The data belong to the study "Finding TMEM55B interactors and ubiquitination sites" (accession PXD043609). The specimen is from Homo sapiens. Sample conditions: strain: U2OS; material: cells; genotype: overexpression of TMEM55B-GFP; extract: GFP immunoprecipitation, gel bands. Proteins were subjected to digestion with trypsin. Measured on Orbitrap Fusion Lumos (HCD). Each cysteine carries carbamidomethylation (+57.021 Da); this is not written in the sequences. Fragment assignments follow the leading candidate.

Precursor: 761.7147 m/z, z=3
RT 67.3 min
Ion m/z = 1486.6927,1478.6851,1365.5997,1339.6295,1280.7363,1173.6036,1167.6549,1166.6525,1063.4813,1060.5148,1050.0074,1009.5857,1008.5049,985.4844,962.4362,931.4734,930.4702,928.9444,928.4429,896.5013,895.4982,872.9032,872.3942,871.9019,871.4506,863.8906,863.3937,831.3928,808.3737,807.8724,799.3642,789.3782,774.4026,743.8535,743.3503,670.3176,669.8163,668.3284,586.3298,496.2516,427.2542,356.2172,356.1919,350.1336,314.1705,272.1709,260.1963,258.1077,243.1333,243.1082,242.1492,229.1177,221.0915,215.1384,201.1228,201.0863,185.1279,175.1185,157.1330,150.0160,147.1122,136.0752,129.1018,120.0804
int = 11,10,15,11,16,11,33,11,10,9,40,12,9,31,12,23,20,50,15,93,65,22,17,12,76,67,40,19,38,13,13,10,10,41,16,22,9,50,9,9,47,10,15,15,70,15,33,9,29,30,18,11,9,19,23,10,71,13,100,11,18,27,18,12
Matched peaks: 147.1122 (y1) | 260.1963 (y2) | 774.4026 (y7) | 871.4506 (y8) | 1008.5049 (y9) | 1339.6295 (y12) | 670.3176 (y12²⁺) | 1486.6927 (y13) | 743.8535 (y13²⁺) | 808.3737 (y14²⁺) | 872.3942 (y15²⁺) | 928.9444 (y16²⁺) | 985.4844 (y17²⁺) | 1050.0074 (y18²⁺) | 185.1279 (b2) | 314.1705 (b3) | 427.2542 (b4) | 129.1018 (y1-H2O) | 496.2516 (y9-NH3²⁺) | 799.3642 (y14-H2O²⁺) | 863.3937 (y15-H2O²⁺) | 863.8906 (y15-NH3²⁺) | 1060.5148 (b19-NH3²⁺) | 157.1330 (a2) | 201.0863 (internal AE) | 215.1384 (internal IE-CO) | 242.1492 (internal LQ) | 243.1333 (internal IE) | 258.1077 (internal QE) | 350.1336 (internal FSD) | 356.2172 (internal IEL) | 120.0804 (imm(F)) | 872.9032 (y15²⁺ 13C)
Matches:
1. AIELLQEFSDQ(+0.98)HPENAAEIK	moderate
2. AIELLQ(+0.98)EFSDQHPENAAEIK	very weak
The fragments leave the site open.
Source protein: Signal recognition particle subunit SRP72 (SRP72, O76094) | Residues: 357-376